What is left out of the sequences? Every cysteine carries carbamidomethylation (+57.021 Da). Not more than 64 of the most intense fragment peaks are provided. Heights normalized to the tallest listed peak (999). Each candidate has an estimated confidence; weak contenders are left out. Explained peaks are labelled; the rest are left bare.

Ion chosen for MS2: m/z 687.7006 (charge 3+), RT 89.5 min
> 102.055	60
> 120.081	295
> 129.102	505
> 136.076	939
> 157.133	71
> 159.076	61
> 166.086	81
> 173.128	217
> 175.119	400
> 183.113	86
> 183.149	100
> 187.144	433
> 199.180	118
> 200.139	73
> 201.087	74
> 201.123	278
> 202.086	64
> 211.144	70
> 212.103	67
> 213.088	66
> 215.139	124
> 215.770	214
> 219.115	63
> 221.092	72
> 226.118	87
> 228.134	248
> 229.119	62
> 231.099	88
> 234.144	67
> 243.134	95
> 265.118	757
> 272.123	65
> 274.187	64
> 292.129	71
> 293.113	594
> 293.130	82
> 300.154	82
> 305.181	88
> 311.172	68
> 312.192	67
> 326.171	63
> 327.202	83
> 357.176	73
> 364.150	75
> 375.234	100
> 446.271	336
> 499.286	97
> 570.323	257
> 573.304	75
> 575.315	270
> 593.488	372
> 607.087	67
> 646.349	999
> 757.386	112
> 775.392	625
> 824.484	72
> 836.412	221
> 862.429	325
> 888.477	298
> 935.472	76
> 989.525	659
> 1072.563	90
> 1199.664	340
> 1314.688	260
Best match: unknown
Observed mass: 2060.080 Da

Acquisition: The proteins were cleaved with trypsin. Run on Q Exactive HF.